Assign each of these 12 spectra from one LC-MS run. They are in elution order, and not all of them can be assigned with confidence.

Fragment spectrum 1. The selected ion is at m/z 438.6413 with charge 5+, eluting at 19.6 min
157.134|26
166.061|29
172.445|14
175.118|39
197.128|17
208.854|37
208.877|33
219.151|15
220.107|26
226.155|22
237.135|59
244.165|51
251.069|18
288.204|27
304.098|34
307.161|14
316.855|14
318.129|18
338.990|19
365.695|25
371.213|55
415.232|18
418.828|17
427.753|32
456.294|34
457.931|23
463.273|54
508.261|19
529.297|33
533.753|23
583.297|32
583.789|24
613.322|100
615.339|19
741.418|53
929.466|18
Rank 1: VHFKNTHETAVAIKGMHIR
Estimated probability: 0.90
PTMs: none
Molecular formula: C97H157N31O25S
Measured neutral mass: 2188.170 Da
Peak labels:
175.118 → y1
237.135 → b2
288.204 → y2
307.161 → y5 2+
371.213 → y6 2+
418.828 → y18 5+
427.753 → y7 2+
463.273 → y8 2+
583.297 → b10 2+
613.322 → y5
741.418 → y6

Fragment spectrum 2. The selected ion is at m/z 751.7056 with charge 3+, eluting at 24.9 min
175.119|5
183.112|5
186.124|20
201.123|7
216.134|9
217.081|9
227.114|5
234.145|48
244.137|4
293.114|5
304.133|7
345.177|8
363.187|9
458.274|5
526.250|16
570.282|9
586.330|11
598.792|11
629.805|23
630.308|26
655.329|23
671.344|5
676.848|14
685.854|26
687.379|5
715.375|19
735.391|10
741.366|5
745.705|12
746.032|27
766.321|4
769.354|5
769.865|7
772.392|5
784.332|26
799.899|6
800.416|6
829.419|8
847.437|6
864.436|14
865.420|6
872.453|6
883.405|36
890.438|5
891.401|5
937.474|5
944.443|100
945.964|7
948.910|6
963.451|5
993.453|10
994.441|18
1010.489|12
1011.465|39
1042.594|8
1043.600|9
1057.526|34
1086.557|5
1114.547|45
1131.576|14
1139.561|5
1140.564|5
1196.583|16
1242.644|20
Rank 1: SRLTQEGGDLGKQVEEYESK
Estimated probability: 0.99
PTMs: none
Molecular formula: C94H153N27O37
Measured neutral mass: 2252.095 Da
Peak labels:
186.124 → internal-GK
216.134 → y2-H2O
217.081 → internal-ES
227.114 → b2-NH3
234.145 → y2
244.137 → b2
293.114 → internal-EY
345.177 → y3-H2O
363.187 → y3
458.274 → b4
526.250 → y4
570.282 → y9 2+
586.330 → b5
598.792 → y10 2+
655.329 → y11 2+
676.848 → b13-H2O 2+
685.854 → b13 2+
687.379 → a6
715.375 → b6
735.391 → b14 2+
741.366 → y13 2+
745.705 → prec-H2O 3+
746.032 → prec-NH3 3+
766.321 → y6-H2O
769.865 → y14 2+
772.392 → b7
784.332 → y6
799.899 → b15 2+
829.419 → b8
864.436 → b16 2+
883.405 → y7
944.443 → b9
945.964 → b17 2+
993.453 → y8-H2O
994.441 → y8-NH3
1010.489 → b18 2+
1011.465 → y8
1057.526 → b10
1086.557 → a11
1114.547 → b11
1139.561 → y9
1140.564 → y9 iso1
1196.583 → y10
1242.644 → b12

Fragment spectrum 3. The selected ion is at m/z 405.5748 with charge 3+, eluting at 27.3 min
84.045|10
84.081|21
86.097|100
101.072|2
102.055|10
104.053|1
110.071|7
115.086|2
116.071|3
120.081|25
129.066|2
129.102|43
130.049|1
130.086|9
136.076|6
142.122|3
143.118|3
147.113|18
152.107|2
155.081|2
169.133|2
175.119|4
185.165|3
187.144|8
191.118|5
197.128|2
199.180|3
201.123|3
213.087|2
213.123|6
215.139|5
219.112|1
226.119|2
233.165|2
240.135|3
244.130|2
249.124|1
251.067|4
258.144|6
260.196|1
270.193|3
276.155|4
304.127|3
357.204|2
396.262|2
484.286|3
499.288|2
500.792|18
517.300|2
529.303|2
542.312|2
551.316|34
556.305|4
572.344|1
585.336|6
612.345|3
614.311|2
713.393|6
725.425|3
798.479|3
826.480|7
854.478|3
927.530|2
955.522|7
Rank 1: LTLRVDQLEK
Estimated probability: 0.50
Close rivals: LTLRVDQIEK, probability 0.50
Measured neutral mass: 1213.703 Da
Peak labels (best match):
84.045 → imm E-H2O
84.081 → imm K-NH3
86.097 → imm L/I
101.072 → imm Q
102.055 → imm E
129.102 → y1-H2O
130.086 → y1-NH3
147.113 → y1
187.144 → a2
197.128 → b2-H2O
215.139 → b2
258.144 → y2-H2O
270.193 → internal-LR
276.155 → y2
484.286 → internal-LRVD
499.288 → y4-H2O
500.792 → y8 2+
517.300 → y4
542.312 → y9-H2O 2+
551.316 → y9 2+
614.311 → y5-H2O
798.479 → a7
826.480 → b7

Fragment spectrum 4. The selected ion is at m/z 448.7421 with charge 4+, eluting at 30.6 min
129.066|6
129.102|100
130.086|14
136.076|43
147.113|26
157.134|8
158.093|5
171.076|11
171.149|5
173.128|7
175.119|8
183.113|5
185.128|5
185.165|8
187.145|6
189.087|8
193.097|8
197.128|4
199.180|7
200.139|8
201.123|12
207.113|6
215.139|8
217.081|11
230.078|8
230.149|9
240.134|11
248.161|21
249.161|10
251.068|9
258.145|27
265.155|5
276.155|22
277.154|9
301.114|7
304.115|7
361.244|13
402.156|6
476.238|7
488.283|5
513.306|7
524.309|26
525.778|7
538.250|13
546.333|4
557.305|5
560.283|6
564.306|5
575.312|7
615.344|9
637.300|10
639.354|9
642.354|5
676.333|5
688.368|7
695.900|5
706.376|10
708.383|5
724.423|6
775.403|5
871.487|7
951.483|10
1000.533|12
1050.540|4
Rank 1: TDNALKVVGEKVFDEK
Estimated probability: 0.99
PTMs: none
Molecular formula: C79H130N20O27
Measured neutral mass: 1790.939 Da
Peak labels:
129.102 → y1-H2O
130.086 → y1-NH3
147.113 → y1
189.087 → a2
217.081 → b2
258.145 → y2-H2O
276.155 → y2
301.114 → internal-DNA
402.156 → b4
476.238 → y8 2+
525.778 → y9 2+
538.250 → y4
564.306 → y15 3+
575.312 → y10 2+
639.354 → y11 2+
695.900 → y12 2+
951.483 → y8
1050.540 → y9
Probably mixed in: LTKEFSIYLTK/3 at m/z 448.26, with b2 215.139, y2 248.161, y3 361.244, y4 524.309, b6 706.376, y6 724.423, y7 871.487, y8 1000.533

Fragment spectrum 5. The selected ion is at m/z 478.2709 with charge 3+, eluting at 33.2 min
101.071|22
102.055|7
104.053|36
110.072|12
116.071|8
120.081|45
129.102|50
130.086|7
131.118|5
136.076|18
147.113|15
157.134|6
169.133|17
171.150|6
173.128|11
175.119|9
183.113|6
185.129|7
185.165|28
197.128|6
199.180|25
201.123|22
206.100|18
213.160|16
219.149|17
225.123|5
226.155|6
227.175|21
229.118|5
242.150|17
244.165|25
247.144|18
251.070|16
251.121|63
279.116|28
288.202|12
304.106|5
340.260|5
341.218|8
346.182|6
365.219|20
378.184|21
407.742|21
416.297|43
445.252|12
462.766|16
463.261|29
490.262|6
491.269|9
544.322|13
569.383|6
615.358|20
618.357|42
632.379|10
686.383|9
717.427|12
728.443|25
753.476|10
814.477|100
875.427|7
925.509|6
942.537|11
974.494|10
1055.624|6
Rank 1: MFVLQPVSDIRK
Estimated probability: 0.99
PTMs: none
Molecular formula: C65H109N17O17S
Measured neutral mass: 1431.791 Da
Peak labels:
101.071 → imm Q
104.053 → imm M
120.081 → imm F
129.102 → y1-H2O
130.086 → y1-NH3
147.113 → y1
169.133 → internal-PV-CO
185.165 → internal-VL-CO
197.128 → internal-PV
201.123 → internal-DI-CO
213.160 → internal-VL
219.149 → internal-FV-CO
229.118 → internal-DI
242.150 → internal-LQ
247.144 → internal-FV
251.121 → a2
279.116 → b2
341.218 → internal-VLQ
378.184 → b3
407.742 → y7 2+
416.297 → y3
462.766 → y8-H2O 2+
463.261 → y8-NH3 2+
491.269 → b4
618.357 → y5
717.427 → y6
814.477 → y7
925.509 → y8-NH3
942.537 → y8
1055.624 → y9

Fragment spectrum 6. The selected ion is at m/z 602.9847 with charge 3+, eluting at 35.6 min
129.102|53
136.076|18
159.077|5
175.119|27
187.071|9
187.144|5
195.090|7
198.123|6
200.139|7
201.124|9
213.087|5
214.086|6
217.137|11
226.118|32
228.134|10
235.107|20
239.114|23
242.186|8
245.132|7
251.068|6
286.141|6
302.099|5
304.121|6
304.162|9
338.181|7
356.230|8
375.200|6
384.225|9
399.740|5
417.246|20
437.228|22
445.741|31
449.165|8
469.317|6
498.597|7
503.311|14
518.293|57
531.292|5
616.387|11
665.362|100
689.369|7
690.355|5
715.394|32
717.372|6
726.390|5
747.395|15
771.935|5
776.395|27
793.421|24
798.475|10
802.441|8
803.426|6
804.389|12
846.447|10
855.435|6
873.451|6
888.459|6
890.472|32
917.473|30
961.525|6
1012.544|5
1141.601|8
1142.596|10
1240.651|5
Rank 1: LKNLFGEDPQFTIER
Estimated probability: 0.98
PTMs: none
Molecular formula: C82H127N21O25
Measured neutral mass: 1805.932 Da
Peak labels:
159.077 → internal-GE-CO
175.119 → y1
187.071 → internal-GE
198.123 → internal-PQ-CO
200.139 → internal-NL-CO
213.087 → internal-DP
226.118 → internal-PQ
228.134 → internal-NL
242.186 → b2
302.099 → internal-GED
304.162 → y2
356.230 → b3
375.200 → internal-NLF
417.246 → y3
437.228 → y7-NH3 2+
445.741 → y7 2+
449.165 → internal-FGED
469.317 → b4
518.293 → y4
616.387 → b5
665.362 → y5
776.395 → y6-NH3
793.421 → y6
802.441 → b7
873.451 → y7-NH3
890.472 → y7
917.473 → b8

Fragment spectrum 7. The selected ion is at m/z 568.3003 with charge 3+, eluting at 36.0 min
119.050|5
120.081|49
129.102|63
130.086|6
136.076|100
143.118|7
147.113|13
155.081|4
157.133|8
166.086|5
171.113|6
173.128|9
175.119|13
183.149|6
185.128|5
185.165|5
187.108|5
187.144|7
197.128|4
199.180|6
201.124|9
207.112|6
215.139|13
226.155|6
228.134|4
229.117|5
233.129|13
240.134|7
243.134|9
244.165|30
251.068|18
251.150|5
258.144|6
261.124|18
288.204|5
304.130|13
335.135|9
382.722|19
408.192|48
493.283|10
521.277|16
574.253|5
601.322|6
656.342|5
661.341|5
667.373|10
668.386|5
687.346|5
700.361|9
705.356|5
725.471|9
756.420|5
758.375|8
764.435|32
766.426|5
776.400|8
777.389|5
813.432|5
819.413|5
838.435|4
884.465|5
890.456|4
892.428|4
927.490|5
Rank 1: EKNGYLAYPYFIPK
Estimated probability: 0.99
PTMs: none
Molecular formula: C84H119N17O21
Measured neutral mass: 1701.879 Da
Peak labels:
120.081 → imm F
129.102 → y1-H2O
130.086 → y1-NH3
136.076 → imm Y
147.113 → y1
157.133 → internal-LA-CO
185.128 → internal-LA
226.155 → y2-H2O
233.129 → internal-YP-CO
240.134 → b2-H2O
244.165 → y2
258.144 → b2
261.124 → internal-YP
335.135 → internal-NGY
382.722 → y6 2+
408.192 → internal-PYF
521.277 → internal-PYFI
574.253 → b5-H2O
667.373 → y5
687.346 → b6-H2O
705.356 → b6
758.375 → b7-H2O
764.435 → y6
776.400 → b7
927.490 → y7

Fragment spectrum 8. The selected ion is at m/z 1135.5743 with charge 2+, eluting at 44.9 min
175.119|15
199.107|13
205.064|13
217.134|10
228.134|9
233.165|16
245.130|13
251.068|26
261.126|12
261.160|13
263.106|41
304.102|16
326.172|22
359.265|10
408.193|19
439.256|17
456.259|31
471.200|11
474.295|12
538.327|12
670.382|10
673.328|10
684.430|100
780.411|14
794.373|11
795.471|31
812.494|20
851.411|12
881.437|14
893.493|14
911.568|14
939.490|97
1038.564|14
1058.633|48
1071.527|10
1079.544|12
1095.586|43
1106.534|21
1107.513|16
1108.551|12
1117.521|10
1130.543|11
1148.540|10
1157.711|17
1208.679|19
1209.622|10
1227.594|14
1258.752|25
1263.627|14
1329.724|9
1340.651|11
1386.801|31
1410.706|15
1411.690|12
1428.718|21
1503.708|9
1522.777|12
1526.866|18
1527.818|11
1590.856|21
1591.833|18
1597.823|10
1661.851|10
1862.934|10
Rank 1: FIM[Oxidation]GGSAGM[Oxidation]GATVFVQPLDLVK
Estimated probability: 0.90
PTMs: oxidation on M3 and oxidation on M9
Molecular formula: C102H164N24O30S2
Measured neutral mass: 2269.134 Da
Peak labels:
233.165 → a2
261.160 → b2
326.172 → internal-PLD
359.265 → y3
408.193 → b3
439.256 → internal-PLDL
474.295 → y4
538.327 → internal-PLDLV
673.328 → b8-CH4SO
684.430 → y6
795.471 → y7-NH3
812.494 → y7
911.568 → y8
1058.633 → y9
1148.540 → b13-CH4SO
1157.711 → y10
1258.752 → y11
1386.801 → y13
1526.866 → y15-CH4SO
1590.856 → y15
1862.934 → y19

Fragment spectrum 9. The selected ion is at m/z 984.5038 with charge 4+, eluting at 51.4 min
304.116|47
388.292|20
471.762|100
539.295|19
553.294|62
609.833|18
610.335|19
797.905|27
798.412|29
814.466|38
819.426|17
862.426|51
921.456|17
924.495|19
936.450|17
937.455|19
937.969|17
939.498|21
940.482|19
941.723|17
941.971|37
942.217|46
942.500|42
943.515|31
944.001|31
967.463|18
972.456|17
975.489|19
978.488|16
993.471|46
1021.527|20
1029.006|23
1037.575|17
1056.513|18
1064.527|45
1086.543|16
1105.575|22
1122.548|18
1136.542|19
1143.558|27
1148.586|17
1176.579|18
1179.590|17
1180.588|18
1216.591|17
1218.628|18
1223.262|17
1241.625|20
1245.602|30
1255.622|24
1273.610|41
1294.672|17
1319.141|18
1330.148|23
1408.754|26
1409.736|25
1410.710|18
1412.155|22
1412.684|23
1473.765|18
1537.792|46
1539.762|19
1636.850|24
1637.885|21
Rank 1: GVPPQLAKGHQYLGGFDEFDAAVENEQLM[Oxidation]EFLKLK
Estimated probability: 0.60
Measured neutral mass: 3933.986 Da
Peak labels:
388.292 → y3
1216.591 → y20 2+
1273.610 → y22 2+
1330.148 → y23 2+
1408.754 → y11
1537.792 → y12
1636.850 → y13

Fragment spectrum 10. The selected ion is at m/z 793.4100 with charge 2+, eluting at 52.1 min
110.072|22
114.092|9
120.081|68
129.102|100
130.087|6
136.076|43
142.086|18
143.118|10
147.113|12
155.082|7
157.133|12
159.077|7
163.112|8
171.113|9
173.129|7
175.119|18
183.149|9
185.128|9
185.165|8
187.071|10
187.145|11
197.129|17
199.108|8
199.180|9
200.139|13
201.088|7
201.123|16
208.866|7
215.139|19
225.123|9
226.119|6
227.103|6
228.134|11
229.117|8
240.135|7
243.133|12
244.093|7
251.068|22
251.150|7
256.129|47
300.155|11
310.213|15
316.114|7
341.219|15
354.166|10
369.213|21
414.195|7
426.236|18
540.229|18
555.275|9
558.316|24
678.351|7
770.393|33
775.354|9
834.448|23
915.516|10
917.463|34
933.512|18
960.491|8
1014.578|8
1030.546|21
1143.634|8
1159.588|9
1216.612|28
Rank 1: [Gln->pyro-Glu]-QLEADIVGVNEIFR
Estimated probability: 0.90
PTMs: cyclisation to pyroglutamate on the N-terminus
Molecular formula: C71H112N18O23
Measured neutral mass: 1584.805 Da
Peak labels:
120.081 → imm F
175.119 → y1
197.129 → a2
225.123 → b2
300.155 → internal-ADI
316.114 → internal-EAD
354.166 → b3
540.229 → b5
678.351 → y5
834.448 → y7
915.516 → y8-H2O
933.512 → y8

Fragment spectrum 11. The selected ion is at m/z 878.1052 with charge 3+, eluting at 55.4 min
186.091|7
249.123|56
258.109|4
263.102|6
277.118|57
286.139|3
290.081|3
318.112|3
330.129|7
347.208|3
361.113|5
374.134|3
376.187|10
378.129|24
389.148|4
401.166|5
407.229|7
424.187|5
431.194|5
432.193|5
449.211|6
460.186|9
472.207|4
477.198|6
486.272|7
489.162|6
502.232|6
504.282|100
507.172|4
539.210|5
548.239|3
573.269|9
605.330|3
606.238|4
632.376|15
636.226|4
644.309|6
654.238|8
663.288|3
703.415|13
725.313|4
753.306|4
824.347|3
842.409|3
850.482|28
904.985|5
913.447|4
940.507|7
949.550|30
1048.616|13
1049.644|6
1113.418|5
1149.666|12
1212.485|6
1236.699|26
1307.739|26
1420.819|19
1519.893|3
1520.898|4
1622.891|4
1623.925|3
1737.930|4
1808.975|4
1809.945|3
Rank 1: FEFDDVAADCVLASTVVFAKPPYK
Estimated probability: 0.90
Measured neutral mass: 2631.294 Da
Peak labels:
249.123 → a2
258.109 → internal-AAD
263.102 → internal-FD
277.118 → b2
286.139 → internal-DVA
290.081 → internal-ADC
318.112 → internal-DCV
330.129 → internal-DDV
347.208 → internal-FAK
378.129 → internal-FDD
389.148 → internal-ADCV
401.166 → internal-DDVA
407.229 → y3
424.187 → b3
431.194 → internal-DCVL
477.198 → internal-FDDV
486.272 → y4-H2O
504.282 → y4
507.172 → internal-EFDD
539.210 → b4
632.376 → y5
636.226 → b5-H2O
654.238 → b5
703.415 → y6
725.313 → a6
753.306 → b6
824.347 → b7
850.482 → y7
904.985 → y17 2+
940.507 → y18 2+
949.550 → y8
1048.616 → y9
1113.418 → b10
1149.666 → y10
1212.485 → b11
1236.699 → y11
1307.739 → y12
1420.819 → y13
1519.893 → y14
1520.898 → y14 iso1
1622.891 → y15
1737.930 → y16
1808.975 → y17

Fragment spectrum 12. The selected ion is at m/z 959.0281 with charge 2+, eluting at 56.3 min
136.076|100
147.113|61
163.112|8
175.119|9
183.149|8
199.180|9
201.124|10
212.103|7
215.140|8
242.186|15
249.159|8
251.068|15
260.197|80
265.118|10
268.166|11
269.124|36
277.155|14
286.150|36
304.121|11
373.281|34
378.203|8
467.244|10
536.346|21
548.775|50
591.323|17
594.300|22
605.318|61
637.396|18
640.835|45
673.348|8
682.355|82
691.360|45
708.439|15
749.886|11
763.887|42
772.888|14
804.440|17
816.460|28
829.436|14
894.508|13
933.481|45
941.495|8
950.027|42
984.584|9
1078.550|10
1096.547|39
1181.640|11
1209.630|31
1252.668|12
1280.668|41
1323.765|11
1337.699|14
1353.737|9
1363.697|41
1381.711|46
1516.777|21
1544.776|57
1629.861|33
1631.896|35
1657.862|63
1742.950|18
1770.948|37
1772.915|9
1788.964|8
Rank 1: ERPPNPIEYLATYLLK
Estimated probability: 0.99
PTMs: none
Molecular formula: C90H141N21O25
Measured neutral mass: 1916.042 Da
Peak labels:
136.076 → imm Y
147.113 → y1
212.103 → internal-PN
242.186 → y2-H2O
249.159 → internal-YL-CO
260.197 → y2
265.118 → internal-TY
269.124 → b2-NH3
277.155 → internal-YL
286.150 → b2
373.281 → y3
378.203 → internal-TYL
467.244 → b8 2+
536.346 → y4
548.775 → b9 2+
594.300 → b5
605.318 → b10 2+
637.396 → y5
640.835 → b11 2+
673.348 → b6-H2O
682.355 → b12-H2O 2+
691.360 → b6
708.439 → y6
763.887 → b13-H2O 2+
772.888 → b13 2+
804.440 → b7
816.460 → y14 2+
829.436 → b14 2+
894.508 → y15 2+
933.481 → b8
950.027 → prec-H2O 2+
984.584 → y8
1096.547 → b9
1181.640 → a10
1209.630 → b10
1252.668 → a11
1280.668 → b11
1323.765 → y11
1363.697 → b12-H2O
1381.711 → b12
1516.777 → a13
1544.776 → b13
1629.861 → a14
1631.896 → y14
1657.862 → b14
1742.950 → a15
1770.948 → b15

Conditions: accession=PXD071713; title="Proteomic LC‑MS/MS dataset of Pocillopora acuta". Organism(s): Pocillopora acuta. The sample: material: whole larvae (pool of 10); time: planula larva. Digestion enzyme: trypsin. Fragmentation was carried out by HCD, with Q Exactive HF as the instrument.